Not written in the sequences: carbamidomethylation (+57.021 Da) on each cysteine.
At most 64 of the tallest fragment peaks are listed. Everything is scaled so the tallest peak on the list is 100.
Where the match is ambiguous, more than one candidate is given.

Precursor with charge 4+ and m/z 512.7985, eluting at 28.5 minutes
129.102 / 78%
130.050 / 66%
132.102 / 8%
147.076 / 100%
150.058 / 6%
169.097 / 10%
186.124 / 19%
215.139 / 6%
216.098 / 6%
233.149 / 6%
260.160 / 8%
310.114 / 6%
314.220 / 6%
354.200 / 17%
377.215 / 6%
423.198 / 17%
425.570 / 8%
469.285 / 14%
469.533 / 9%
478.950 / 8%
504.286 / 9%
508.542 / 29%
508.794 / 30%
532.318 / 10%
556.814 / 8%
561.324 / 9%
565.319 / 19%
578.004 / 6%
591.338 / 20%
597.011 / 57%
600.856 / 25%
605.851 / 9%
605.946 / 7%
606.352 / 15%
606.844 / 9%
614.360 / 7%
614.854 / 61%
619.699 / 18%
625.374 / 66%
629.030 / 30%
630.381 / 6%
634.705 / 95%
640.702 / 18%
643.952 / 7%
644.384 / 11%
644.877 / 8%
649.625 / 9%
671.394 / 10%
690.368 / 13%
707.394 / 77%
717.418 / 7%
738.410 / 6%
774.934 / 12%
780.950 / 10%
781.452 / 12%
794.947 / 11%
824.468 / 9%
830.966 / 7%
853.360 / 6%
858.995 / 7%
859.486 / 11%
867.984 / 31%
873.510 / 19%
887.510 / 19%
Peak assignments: [(147.076, "y1"), (260.160, "y2"), (707.394, "y6"), (354.200, "y6++"), (717.418, "y13++"), (774.934, "y14++"), (824.468, "y15++"), (867.984, "y16++"), (640.702, "y18+++"), (186.124, "b2"), (314.220, "b3"), (565.319, "b11++"), (377.215, "b11+++"), (614.854, "b12++"), (671.394, "b13++"), (532.318, "b15+++"), (578.004, "b16+++"), (597.011, "b17+++"), (634.705, "b18+++"), (130.050, "y1-NH3"), (690.368, "y6-NH3"), (169.097, "b2-NH3"), (781.452, "b8-H2O"), (469.285, "b9-H2O++"), (605.851, "b12-H2O++"), (508.542, "precursor-NH3++++"), (561.324, "internal-PRHGL"), (508.794, "precursor-NH3++++ M+1")]
Sequence: KGKSVDAIRSSVIPRHGLQ
Conf.: very strong
Runners-up: none
Modifications: none; Formula: C88H154N30O26; Calculated monoisotopic mass: 2047.1651 Da; Precursor mass error: -0.1 ppm; Bond coverage: 13 of 18; Protein: Protein PRRC2B (PRRC2B, Q5JSZ5); Organism: Homo sapiens; Observed mass: 2047.165 Da; Specificity: one end was not made by the enzyme

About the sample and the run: The specimen is from Homo sapiens. Conditions of this sample: strain: HEK 293T; extract: chymotrypsin digest. Peptides were generated by digestion with chymotrypsin. MS/MS on Q Exactive, fragmentation by HCD.